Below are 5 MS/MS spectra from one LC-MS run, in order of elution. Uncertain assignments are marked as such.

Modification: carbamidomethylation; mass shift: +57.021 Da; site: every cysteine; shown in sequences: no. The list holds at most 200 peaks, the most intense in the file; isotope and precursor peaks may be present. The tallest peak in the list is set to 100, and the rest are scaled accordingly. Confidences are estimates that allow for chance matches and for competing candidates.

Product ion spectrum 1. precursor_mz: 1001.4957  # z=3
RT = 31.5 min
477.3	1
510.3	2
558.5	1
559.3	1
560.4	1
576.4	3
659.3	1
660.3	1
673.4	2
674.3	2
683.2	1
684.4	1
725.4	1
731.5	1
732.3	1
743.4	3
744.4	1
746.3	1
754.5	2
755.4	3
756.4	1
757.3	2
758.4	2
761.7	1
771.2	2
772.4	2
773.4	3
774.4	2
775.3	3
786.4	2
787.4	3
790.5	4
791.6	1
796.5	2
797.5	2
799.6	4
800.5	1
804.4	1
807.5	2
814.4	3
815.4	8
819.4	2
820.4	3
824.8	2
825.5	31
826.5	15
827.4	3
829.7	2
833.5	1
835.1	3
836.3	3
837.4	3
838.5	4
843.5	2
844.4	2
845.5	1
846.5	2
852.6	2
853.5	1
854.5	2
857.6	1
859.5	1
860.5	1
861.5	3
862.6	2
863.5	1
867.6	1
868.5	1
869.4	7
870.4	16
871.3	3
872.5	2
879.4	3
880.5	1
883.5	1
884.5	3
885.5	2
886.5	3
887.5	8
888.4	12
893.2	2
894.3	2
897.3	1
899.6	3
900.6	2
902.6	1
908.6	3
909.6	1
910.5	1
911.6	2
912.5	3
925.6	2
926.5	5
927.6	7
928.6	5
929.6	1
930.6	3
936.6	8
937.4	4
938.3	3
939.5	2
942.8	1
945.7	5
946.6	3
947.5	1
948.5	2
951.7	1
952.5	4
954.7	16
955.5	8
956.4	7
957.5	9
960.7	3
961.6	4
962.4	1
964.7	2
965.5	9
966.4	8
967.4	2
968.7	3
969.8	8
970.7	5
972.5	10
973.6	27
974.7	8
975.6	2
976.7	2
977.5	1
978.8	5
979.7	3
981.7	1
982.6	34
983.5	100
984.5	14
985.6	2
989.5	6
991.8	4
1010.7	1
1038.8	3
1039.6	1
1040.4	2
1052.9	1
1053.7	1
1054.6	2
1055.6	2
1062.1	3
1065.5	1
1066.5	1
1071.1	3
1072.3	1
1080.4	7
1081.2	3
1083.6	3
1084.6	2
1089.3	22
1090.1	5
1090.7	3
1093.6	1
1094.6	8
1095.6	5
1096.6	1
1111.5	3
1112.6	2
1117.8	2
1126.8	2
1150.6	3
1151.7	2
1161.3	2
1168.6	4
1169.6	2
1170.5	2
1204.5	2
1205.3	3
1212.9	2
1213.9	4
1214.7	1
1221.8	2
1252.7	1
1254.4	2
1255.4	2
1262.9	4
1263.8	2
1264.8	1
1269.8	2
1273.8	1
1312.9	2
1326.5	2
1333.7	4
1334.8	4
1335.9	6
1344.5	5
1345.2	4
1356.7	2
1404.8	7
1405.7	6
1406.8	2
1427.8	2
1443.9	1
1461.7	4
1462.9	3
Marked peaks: y9 825.5, y10 926.5, y11 983.5, y12 1054.6, y13 1111.5, y14 1168.6, y21^2 870.4, y23^2 954.7, b5 576.4, b8 879.4, b13 1333.7, b14 1404.8, b15 1461.7, b24^2 1089.3, y11-H2O or b21-H2O^2 965.5, b10 or y13-NH3 1094.6, y9 isotope 826.5, b8 isotope 880.5, y11 isotope 984.5, y12 isotope 1055.6, y13 isotope 1112.6, y14 isotope 1169.6, b13 isotope 1334.8, b14 isotope 1405.7, b15 isotope 1462.9
Potential peptides: {"DYVVVSSESKPAAAGPSSTGGAGTPPASGTPAK selected as M+1": "99%"}
Mods: none; Protein: BSD domain-containing protein (CHLRE_06g284000v5, A0A2K3DPU2)

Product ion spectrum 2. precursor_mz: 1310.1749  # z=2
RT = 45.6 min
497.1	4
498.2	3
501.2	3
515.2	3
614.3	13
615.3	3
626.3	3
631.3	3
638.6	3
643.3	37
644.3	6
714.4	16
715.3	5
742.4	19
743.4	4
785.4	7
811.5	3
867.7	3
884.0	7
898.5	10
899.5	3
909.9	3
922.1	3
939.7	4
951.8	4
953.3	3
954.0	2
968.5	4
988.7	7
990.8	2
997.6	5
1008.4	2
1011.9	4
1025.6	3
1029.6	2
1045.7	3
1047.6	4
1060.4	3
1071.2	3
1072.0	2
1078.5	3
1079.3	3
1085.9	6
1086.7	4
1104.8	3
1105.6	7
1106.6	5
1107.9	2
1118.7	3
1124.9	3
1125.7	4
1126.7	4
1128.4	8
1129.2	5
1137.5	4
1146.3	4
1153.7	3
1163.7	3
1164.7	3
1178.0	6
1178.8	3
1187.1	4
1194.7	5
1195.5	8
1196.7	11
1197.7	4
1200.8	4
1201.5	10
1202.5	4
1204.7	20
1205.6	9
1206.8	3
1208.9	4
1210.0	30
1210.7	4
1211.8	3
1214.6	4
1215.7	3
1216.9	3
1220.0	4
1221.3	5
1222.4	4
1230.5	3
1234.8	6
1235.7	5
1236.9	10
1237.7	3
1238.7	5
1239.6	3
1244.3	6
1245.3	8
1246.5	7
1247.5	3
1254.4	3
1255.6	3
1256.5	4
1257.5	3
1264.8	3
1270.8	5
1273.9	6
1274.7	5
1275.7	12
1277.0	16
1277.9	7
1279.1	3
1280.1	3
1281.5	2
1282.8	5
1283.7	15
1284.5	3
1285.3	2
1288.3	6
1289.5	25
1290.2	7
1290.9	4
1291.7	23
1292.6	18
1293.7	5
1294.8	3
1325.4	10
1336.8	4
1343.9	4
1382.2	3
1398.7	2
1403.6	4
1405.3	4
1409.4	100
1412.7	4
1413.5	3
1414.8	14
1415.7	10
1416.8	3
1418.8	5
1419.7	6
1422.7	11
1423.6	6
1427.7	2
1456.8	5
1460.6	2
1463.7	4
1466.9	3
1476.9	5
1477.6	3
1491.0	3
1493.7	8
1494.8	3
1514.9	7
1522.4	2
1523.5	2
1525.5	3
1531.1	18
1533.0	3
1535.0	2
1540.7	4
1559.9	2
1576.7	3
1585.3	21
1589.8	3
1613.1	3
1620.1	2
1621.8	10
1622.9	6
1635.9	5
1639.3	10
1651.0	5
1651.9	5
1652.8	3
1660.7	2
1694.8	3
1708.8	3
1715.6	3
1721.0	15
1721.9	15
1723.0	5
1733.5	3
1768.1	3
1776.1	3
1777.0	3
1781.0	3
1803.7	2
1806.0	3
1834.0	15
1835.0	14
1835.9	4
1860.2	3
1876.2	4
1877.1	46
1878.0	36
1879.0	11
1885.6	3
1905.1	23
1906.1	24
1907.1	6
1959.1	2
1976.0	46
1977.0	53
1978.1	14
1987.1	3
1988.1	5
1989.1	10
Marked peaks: y6 643.3, y7 714.4, y8 785.4, y9 898.5, y10 997.6, y11 1125.7, y12 1196.7, y14 1414.8, y16 1651.0, y18 1877.1, y21^2 1128.4, y22^2 1210.0, b4 501.2, b5 614.3, b6 742.4, b8 968.5, b9 1105.6, b10 1204.7, b11 1275.7, b12 1422.7, b13 1493.7, b14 1621.8, b15 1721.0, b16 1834.0, b17 1905.1, b18 1976.0, b23^2 1236.9, y19-H2O 1987.1, y19-NH3 1988.1, b5 isotope 615.3, y6 isotope 644.3, y7 isotope 715.3, b6 isotope 743.4, y9 isotope 899.5, b9 isotope 1106.6, y12 isotope 1197.7, b10 isotope 1205.6, y14 isotope 1415.7, b12 isotope 1423.6, b13 isotope 1494.8, b14 isotope 1622.9, y16 isotope 1651.9, b15 isotope 1721.9, b16 isotope 1835.0, y18 isotope 1878.0, b17 isotope 1906.1, b18 isotope 1977.0
Potential peptides: {"AEYHLQPEHVAFAQVLAAPQAEAK selected as M+1": "98%"}
Mods: none; Protein: Protein transport protein SEC23 (CHLRE_03g180850v5, A8JH39)

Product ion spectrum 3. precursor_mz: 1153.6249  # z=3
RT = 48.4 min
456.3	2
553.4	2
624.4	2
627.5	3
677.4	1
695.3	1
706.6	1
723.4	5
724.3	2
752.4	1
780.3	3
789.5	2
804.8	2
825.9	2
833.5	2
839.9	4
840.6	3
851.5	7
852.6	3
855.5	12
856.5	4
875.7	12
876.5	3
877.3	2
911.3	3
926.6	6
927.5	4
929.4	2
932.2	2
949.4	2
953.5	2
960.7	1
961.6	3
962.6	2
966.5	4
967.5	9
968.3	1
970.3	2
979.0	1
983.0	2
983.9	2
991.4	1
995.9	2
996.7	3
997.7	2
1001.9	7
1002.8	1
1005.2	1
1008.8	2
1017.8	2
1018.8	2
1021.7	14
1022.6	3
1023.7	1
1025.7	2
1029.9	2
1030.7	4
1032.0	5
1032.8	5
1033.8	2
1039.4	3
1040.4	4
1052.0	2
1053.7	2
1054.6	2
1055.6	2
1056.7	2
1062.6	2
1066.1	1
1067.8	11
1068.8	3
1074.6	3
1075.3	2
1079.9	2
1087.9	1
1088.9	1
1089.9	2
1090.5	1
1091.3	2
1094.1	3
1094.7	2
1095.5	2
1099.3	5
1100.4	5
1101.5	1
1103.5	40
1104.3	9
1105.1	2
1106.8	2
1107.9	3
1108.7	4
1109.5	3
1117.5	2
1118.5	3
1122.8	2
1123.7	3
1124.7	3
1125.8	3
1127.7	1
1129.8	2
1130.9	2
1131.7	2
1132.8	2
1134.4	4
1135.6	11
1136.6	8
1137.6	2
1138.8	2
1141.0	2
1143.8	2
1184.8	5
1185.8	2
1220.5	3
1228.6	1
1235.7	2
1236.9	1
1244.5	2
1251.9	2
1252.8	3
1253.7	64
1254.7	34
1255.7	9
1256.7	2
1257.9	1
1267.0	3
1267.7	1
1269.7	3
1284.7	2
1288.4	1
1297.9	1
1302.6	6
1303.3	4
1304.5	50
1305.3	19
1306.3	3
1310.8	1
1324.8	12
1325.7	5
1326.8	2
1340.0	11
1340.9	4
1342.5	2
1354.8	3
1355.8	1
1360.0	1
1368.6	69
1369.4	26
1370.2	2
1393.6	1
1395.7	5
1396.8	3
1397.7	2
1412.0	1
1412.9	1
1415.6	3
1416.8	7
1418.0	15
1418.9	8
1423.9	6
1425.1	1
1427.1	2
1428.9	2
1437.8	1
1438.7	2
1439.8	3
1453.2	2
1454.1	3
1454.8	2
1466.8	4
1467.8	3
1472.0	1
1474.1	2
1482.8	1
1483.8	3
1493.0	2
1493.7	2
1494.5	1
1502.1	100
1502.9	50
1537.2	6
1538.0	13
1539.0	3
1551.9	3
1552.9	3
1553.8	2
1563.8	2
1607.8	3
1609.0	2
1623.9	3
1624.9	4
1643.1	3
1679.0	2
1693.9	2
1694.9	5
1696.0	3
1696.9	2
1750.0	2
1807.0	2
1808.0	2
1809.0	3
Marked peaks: y7 855.5, y8 926.6, y11 1253.7, y12 1324.8, y13 1395.7, y14 1466.8, y21^2 1021.7, y24^2 1184.8, y27^2 1304.5, y28^2 1340.0, y29^2 1368.6, y30^2 1418.0, y32^2 1502.1, b5 456.3, b8 723.4, b10 851.5, b16 1416.8, b23^2 996.7, b25^2 1067.8, b26^2 1103.5, b10-H2O 833.5, b8 isotope 724.3, b10 isotope 852.6, y7 isotope 856.5, y8 isotope 927.5, y11 isotope 1254.7, y12 isotope 1325.7, y13 isotope 1396.8, y14 isotope 1467.8
Potential peptides: {"LGDVAPAVGAPAAAVRPPPAAAAAAAPTEAPEINNIR selected as M+1": "95%"}
Mods: none; Protein: Uncharacterized protein (CHLRE_17g702200v5, A0A2K3CP02)

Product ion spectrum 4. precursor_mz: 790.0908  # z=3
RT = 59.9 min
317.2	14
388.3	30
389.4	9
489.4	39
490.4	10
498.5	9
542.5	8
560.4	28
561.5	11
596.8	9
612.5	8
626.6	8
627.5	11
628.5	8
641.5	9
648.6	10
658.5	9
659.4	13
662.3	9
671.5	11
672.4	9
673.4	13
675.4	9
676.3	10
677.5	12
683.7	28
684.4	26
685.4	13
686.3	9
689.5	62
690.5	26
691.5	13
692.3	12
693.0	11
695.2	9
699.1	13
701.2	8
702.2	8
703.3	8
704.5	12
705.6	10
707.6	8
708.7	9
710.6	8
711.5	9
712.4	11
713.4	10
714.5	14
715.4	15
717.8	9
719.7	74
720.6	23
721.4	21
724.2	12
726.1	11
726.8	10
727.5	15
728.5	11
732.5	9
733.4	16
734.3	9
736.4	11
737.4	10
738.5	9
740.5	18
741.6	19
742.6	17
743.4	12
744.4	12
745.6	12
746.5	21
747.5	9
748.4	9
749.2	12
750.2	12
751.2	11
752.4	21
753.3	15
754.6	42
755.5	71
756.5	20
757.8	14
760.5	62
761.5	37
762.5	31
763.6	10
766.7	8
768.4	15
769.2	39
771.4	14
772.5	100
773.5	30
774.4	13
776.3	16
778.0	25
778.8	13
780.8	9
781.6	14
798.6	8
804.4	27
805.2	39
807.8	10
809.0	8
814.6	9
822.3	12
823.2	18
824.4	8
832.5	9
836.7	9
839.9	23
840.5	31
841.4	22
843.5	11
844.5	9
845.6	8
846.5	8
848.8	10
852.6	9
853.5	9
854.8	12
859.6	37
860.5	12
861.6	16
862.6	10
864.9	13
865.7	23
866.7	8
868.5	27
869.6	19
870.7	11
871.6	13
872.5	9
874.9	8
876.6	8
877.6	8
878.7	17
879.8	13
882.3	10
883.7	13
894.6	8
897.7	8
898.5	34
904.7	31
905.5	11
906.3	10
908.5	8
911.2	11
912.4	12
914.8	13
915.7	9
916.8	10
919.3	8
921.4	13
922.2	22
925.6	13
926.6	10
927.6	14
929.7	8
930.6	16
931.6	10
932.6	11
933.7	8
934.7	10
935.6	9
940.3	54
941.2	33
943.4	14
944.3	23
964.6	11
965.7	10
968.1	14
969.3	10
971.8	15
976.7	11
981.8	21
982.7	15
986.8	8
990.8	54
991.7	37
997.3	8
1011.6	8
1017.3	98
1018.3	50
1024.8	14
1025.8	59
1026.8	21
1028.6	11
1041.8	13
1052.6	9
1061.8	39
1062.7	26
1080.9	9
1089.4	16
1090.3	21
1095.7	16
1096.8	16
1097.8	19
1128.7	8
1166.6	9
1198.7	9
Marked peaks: y3 317.2, y4 388.3, y5 489.4, y6 560.4, y7 689.5, y8 760.5, y9 859.6, y10 930.6, b6 627.5, b7 755.5, b8 868.5, b9 925.6, b11 1095.7, b15^2 719.7, b19^2 904.7, b20^2 940.3, b21^2 990.8, b23^2 1061.8, y6-H2O 542.5, b22-H2O^2 1017.3, y4 isotope 389.4, y5 isotope 490.4, y6 isotope 561.5, y7 isotope 690.5, b7 isotope 756.5, y8 isotope 761.5, y9 isotope 860.5, b8 isotope 869.6, y10 isotope 931.6
Potential peptides: {"LELAAEQLGGLAEAAAVAEATAAAR selected as M+1": "99%"}
Mods: none; Protein: Uncharacterized protein (CHLRE_07g336750v5, A0A2K3DKA0)

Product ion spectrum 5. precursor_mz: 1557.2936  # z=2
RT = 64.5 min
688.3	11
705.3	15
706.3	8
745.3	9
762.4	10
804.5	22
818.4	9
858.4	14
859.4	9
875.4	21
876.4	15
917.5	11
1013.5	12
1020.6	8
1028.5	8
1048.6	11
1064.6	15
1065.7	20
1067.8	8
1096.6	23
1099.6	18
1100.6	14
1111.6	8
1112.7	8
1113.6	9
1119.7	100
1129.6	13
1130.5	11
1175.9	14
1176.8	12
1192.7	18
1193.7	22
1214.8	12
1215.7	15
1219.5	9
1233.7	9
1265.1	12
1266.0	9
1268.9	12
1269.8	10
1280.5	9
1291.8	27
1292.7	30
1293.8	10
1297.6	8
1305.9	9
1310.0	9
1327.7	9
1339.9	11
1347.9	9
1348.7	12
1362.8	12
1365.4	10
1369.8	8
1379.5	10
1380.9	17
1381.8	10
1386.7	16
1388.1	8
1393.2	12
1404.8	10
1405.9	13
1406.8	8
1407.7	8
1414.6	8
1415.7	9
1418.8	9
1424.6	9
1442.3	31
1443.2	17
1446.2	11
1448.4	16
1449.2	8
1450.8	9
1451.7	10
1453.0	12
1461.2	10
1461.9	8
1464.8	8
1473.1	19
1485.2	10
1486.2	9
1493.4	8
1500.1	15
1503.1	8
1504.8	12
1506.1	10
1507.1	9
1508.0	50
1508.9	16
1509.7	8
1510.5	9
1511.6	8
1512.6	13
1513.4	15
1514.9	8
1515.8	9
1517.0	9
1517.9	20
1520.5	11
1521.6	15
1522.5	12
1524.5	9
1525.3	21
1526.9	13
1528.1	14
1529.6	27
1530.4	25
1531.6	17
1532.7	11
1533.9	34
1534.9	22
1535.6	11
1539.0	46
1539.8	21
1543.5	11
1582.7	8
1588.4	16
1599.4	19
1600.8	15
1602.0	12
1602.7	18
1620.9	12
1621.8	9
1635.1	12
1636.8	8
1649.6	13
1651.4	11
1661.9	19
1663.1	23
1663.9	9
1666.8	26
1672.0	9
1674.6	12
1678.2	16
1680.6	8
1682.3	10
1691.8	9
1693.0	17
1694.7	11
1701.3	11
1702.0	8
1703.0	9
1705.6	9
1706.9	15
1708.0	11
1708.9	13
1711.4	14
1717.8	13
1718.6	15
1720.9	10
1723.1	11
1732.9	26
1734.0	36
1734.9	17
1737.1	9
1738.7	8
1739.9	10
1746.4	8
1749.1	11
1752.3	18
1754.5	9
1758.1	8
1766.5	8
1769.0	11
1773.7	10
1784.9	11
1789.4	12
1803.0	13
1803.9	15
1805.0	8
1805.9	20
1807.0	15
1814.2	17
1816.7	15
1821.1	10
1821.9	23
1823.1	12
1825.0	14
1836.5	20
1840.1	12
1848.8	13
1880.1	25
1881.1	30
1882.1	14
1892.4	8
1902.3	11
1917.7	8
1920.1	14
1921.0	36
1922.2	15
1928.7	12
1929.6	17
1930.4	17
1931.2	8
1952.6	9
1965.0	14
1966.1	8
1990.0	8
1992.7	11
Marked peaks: y8 804.5, y9 917.5, y10 1064.6, y11 1192.7, y12 1291.8, y13 1404.8, y14 1533.9, y16 1734.0, y20^2 1119.7, b6 762.4, b7 875.4, b12 1450.8, b14 1708.9, b15 1821.9, b16 1921.0, b6-NH3 745.3, b10-NH3 1215.7, b14-NH3 1691.8, b7 isotope 876.4, b12 isotope 1451.7, y14 isotope 1534.9, y16 isotope 1734.9, b16 isotope 1922.2
Potential peptides: {"FIEENELPPYFAEQ[Deamidated]IVQFIVQNTGGTK selected as M+1": "40%", "FIEENELPPYFAEQIVQ[Deamidated]FIVQNTGGTK selected as M+1": "35%", "FIEENELPPYFAEQIVQFIVQNTGGTK selected as M+2": "10%"}
Deamidation and a 13C precursor both add about 1 Da.
Protein: Phospholipase A-2-activating protein (CHLRE_09g389912v5, A0A2K3DE20)

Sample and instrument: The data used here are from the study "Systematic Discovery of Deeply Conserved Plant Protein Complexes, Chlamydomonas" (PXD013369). Taxonomy: Chlamydomonas reinhardtii. The sample: run type: fraction series; material: whole cells; fraction: 50. The protein sample was treated with trypsin for digestion. Fragmentation type: CID. Fragment m/z values are accurate only to about 0.5.